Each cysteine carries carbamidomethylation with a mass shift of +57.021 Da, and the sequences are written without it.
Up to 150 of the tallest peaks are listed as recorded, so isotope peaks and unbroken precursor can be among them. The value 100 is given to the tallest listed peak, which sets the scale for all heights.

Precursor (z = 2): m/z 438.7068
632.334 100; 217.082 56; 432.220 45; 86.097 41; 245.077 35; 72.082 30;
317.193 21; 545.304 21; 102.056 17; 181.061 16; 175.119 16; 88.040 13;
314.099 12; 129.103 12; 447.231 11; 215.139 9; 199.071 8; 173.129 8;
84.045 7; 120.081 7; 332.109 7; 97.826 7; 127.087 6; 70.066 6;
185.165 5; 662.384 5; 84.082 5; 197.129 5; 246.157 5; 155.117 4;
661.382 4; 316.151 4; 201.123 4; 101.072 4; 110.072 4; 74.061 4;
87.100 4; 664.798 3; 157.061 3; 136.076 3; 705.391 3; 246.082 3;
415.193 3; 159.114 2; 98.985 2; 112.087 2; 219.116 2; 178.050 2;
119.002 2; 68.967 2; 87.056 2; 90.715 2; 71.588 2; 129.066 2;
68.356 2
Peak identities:
* 175.119 = y_1
* 246.157 = y_2
* 317.193 = y_3
* 432.220 = y_4
* 545.304 = y_5
* 632.334 = y_6
* 245.077 = b_2
* 332.109 = b_3
* 415.193 = y_4-NH3
* 314.099 = b_3-H2O
* 88.040 = a_1
* 217.082 = a_2
* 173.129 = SI-CO internal
* 201.123 = SI internal
* 316.151 = SID internal
* 84.045 = immonium E-H2O
* 86.097 = immonium L/I
* 102.056 = immonium E
* 112.087 = immonium R-NH3
* 87.100 = immonium L/I 13C
* 246.082 = b_2 13C
Best match: DESIDAAR (0.99)
Modified residues: none | Chemical formula: C34H57N11O16 | Theoretical neutral mass: 875.3985 Da | Bonds covered: 6 of 7 | Residues whose order the peaks leave open: D1-E2

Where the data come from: The sample material stems from Pseudomonas aeruginosa BWHPSA046. Experimental condition: strain: PAO1; material: total cell lysate; extract: streptavidin enrichment of desthiobiotin-clicked proteins. The proteins were cleaved with trypsin. The spectra were recorded on Q Exactive Plus. The software merged each recognised isotope cluster into one peak at charge 1.